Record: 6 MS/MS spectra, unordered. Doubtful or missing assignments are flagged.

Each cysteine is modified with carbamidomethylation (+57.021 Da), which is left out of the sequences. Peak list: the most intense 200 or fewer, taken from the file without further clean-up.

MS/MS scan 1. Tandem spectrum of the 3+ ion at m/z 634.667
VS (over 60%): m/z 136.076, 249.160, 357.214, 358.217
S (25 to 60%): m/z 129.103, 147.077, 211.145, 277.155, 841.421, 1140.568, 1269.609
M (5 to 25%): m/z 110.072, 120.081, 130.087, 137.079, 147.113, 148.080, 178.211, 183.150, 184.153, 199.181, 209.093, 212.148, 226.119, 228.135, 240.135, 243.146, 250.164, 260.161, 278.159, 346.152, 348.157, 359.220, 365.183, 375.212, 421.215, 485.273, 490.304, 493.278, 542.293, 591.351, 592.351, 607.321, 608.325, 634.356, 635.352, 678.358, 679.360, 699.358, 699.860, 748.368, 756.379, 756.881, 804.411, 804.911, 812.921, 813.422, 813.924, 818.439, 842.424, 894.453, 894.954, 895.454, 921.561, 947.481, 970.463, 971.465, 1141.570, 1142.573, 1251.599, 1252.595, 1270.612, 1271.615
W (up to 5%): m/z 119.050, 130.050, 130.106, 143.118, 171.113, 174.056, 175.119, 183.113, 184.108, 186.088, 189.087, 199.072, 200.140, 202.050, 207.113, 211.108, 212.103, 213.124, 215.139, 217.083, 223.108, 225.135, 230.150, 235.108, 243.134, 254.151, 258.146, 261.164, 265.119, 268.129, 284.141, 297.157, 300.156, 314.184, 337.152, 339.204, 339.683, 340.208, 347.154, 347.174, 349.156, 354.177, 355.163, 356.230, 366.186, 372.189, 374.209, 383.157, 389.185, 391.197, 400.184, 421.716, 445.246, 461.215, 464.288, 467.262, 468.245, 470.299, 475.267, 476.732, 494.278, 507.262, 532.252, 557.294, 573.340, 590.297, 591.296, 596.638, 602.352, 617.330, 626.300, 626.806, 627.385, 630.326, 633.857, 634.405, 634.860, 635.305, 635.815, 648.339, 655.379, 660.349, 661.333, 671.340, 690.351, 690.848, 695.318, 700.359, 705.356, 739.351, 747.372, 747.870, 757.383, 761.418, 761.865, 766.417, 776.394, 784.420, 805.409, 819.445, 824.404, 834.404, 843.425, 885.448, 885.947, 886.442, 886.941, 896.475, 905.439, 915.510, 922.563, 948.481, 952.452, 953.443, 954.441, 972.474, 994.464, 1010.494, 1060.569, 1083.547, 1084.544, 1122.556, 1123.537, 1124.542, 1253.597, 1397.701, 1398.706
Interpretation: none found
Precursor neutral mass: 1900.979 Da

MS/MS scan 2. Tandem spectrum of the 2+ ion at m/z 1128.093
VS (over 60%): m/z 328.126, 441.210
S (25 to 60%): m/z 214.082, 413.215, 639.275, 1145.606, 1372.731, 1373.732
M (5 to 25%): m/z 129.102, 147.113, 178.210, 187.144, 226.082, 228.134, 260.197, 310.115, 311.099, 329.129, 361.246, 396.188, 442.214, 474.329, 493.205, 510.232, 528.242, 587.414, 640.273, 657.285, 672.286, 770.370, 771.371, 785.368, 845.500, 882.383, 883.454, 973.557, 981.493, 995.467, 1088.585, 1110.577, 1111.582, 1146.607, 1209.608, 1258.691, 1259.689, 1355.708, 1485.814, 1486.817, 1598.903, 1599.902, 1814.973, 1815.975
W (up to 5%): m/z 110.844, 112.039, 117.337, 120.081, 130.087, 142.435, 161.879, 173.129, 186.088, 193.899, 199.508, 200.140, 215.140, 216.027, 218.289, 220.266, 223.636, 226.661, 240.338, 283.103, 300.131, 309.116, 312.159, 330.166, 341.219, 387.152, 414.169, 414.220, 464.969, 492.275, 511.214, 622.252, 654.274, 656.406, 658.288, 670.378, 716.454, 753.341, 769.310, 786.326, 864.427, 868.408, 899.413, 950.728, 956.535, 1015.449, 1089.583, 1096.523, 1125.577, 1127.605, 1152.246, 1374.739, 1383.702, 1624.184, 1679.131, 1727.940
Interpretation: not identified
Precursor neutral mass: 2254.171 Da

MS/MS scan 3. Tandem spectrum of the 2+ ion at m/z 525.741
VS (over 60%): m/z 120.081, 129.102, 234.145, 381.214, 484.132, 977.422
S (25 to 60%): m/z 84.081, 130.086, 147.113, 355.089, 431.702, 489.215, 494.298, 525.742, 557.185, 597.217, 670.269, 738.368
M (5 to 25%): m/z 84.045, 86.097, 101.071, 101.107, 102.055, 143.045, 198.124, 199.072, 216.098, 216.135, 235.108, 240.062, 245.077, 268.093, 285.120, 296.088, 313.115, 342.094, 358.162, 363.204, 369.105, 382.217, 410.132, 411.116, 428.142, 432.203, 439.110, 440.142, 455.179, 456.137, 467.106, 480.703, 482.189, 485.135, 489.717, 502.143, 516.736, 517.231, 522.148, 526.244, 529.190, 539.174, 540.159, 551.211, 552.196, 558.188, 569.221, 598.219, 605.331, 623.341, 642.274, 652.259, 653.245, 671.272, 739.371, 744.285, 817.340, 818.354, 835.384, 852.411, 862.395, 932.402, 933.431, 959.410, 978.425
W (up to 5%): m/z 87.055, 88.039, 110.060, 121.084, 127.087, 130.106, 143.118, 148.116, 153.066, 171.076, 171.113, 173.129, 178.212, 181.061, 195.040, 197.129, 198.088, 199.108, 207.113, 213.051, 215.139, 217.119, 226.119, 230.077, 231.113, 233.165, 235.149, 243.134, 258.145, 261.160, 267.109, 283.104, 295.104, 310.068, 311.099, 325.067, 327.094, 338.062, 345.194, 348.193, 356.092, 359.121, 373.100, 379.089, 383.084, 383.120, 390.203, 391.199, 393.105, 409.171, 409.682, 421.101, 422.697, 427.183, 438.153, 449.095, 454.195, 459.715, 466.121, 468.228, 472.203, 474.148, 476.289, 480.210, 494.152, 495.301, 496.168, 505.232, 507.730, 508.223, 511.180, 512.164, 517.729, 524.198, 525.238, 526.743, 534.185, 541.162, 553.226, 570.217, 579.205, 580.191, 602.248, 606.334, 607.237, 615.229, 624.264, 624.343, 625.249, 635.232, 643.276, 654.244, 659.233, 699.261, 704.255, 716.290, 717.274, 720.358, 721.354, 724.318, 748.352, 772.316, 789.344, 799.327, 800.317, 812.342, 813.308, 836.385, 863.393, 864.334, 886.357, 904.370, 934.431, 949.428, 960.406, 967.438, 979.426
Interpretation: unassigned
Precursor neutral mass: 1049.467 Da

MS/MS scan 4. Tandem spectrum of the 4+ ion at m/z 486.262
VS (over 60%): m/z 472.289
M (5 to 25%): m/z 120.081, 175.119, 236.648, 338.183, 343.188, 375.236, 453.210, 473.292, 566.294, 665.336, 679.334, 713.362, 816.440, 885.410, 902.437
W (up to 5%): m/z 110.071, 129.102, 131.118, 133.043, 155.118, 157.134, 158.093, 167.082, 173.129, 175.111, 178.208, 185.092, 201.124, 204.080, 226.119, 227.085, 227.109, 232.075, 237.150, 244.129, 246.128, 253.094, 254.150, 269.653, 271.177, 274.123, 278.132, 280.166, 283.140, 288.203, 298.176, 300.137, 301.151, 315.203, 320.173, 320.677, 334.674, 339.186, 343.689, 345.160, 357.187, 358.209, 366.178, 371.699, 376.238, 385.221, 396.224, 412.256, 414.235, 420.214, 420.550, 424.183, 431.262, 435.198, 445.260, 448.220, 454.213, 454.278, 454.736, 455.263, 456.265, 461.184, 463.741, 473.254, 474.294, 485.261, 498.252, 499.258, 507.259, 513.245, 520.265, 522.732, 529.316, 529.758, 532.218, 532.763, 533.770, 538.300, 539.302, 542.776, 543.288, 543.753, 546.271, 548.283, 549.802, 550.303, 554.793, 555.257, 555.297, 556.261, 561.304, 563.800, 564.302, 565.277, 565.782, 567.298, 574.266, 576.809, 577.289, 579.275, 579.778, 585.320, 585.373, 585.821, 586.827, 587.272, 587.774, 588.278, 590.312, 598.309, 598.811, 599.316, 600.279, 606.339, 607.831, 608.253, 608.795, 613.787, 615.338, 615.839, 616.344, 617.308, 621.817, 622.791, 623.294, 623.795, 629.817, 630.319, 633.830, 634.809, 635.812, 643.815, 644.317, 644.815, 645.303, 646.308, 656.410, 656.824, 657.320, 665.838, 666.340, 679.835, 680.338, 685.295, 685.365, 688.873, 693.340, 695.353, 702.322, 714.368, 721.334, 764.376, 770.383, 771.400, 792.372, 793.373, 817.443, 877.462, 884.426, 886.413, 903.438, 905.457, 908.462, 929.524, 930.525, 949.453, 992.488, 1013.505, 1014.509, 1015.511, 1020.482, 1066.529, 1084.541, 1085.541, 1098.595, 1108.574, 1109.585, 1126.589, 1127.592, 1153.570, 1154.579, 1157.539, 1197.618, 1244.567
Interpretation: no peptide assigned
Precursor neutral mass: 1941.019 Da

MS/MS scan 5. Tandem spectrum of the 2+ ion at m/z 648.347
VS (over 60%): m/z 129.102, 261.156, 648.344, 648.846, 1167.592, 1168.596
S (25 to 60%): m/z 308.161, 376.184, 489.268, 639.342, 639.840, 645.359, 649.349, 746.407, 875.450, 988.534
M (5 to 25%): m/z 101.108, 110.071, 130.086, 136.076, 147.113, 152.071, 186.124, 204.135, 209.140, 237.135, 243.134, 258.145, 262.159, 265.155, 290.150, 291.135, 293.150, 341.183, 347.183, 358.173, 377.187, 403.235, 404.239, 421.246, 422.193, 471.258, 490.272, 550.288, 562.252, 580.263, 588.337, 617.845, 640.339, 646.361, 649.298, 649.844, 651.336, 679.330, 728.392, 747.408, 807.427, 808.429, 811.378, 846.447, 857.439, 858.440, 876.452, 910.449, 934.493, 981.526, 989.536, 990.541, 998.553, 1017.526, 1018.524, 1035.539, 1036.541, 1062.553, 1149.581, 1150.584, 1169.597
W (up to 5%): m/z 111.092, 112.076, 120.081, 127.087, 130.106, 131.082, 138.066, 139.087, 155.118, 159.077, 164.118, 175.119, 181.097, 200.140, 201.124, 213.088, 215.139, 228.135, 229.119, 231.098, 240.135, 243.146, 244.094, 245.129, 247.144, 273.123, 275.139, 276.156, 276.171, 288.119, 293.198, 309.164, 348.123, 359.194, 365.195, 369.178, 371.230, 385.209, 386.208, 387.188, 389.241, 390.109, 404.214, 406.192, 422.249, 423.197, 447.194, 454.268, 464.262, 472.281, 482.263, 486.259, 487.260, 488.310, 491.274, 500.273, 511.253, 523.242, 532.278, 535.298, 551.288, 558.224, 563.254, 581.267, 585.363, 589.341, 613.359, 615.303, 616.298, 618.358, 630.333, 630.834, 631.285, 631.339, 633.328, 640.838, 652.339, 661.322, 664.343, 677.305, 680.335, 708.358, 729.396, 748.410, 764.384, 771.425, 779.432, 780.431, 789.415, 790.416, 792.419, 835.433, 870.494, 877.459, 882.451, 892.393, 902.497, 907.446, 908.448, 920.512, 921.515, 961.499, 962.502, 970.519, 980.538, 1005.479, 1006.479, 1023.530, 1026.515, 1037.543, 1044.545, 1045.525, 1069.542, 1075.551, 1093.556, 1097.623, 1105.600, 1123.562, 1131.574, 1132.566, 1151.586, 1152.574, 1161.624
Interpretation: KALT[Phospho]IISIN[Deamidated]NK
Conf.: high, 98%
Modified residues: phosphorylation on T4 and deamidation on N9
Calculated mass: 1294.6898 Da
Bond coverage: 6 of 10
Precursor neutral mass: 1294.679 Da
Annotation: a1 at 101.108; y1-H2O at 129.102; y1-NH3 at 130.086; y1-H2O 13C at 130.106; y1 at 147.113; b2 at 200.140; y2-H2O at 243.146; y2 at 261.156; y2 13C at 262.159; y3-H2O at 358.173; y3 at 376.184; y3 13C at 377.187; b7²⁺ at 404.214; y4-H2O at 471.258; y4 at 489.268; y4 13C at 490.272; y4 13C2 at 491.274; y10-H3PO4²⁺ at 535.298; precursor-H2O²⁺ at 639.342; precursor-NH3²⁺ at 639.840; precursor-NH3²⁺ 13C at 640.339; precursor-NH3²⁺ 13C2 at 640.838; precursor²⁺ at 648.344; precursor²⁺ 13C at 648.846; precursor²⁺ 13C2 at 649.349; precursor²⁺ 13C3 at 649.844; a7 at 779.432; a7 13C at 780.431; b7-H2O at 789.415; b7-H2O 13C at 790.416; b7 at 807.427; b7 13C at 808.429; b8-H2O at 902.497; b8 at 920.512; b8 13C at 921.515; y9-H3PO4 at 998.553; b9-H2O at 1017.526; b9-NH3 at 1018.524; b9 at 1035.539; b9 13C at 1036.541; b9 13C2 at 1037.543; b10-H2O at 1131.574; b10-NH3 at 1132.566; b10 at 1149.581; b10 13C at 1150.584; b10 13C2 at 1151.586; b10 13C3 at 1152.574; y10 at 1167.592; y10 13C at 1168.596; y10 13C2 at 1169.597

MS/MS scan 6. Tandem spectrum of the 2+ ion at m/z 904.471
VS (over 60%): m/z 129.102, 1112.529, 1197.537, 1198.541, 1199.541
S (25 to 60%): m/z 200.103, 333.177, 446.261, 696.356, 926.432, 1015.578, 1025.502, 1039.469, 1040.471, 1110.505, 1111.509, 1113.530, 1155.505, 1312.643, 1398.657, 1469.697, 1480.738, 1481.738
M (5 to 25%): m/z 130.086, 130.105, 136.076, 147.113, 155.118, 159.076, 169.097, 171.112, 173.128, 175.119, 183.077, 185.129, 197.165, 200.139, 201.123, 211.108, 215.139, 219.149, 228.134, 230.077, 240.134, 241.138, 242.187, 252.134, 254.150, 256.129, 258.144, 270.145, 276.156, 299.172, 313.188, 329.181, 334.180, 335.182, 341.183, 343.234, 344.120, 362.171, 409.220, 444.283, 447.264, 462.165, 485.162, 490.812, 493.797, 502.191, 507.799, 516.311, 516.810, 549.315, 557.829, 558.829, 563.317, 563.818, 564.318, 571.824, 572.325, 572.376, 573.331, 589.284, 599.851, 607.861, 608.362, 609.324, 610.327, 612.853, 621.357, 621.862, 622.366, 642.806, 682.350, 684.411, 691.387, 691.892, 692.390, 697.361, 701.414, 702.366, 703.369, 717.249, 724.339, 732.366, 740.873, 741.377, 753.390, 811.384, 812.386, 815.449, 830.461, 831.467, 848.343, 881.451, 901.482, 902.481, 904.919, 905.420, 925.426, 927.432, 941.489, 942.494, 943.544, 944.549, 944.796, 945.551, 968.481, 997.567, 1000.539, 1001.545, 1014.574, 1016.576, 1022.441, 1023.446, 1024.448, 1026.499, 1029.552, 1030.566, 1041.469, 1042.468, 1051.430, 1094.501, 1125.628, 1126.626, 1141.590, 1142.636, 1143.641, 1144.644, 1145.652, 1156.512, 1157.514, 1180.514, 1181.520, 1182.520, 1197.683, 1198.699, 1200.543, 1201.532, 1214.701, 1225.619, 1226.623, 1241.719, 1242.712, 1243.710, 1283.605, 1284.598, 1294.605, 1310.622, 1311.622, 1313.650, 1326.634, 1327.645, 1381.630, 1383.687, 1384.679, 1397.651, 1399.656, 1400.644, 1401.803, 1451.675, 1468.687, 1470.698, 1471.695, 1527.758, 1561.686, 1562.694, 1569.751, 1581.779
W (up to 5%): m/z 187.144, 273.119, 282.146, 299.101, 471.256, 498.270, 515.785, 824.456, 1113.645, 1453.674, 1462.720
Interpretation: unidentified
Precursor neutral mass: 1806.927 Da

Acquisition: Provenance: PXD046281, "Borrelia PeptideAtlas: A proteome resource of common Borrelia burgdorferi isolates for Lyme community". The sample was obtained from Borreliella burgdorferi.